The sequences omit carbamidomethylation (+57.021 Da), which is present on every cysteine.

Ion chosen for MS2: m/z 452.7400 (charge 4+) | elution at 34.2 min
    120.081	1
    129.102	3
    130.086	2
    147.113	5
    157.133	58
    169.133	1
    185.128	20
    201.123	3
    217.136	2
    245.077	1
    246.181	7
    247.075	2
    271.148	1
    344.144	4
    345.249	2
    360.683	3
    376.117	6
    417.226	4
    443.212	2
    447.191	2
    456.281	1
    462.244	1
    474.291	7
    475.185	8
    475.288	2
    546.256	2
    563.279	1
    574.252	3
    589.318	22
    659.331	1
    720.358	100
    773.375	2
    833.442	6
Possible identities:
1) [Carbamyl]-EAFARGTKALMDEVVK - highly likely
Mods: carbamylation on the N-terminus | Elemental formula: C78H130N22O25S | Intensity explained: 93% | Bond coverage: 7 of 15 | Organism: Homo sapiens | Measured neutral mass: 1806.931 Da
Interpreted peaks: 720.36 y6, 157.13 internal AL-28, 589.32 y5, 185.13 internal AL, 475.19 internal MDEV, 474.29 y4, 246.18 y2, 833.44 y7, 376.12 internal MDE, 147.11 y1, 344.14 internal DEV, 417.23 y7(2+), 129.10 y1-18, 360.68 y6(2+), 345.25 y3, 443.21 internal DEVV, 130.09 y1-17, 247.08 internal MD, 773.38 b14-17(2+), 120.08 immonium F, 245.08 internal DE, 456.28 y4-18

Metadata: Sample origin: Homo sapiens. The experiment used HCD for fragmentation.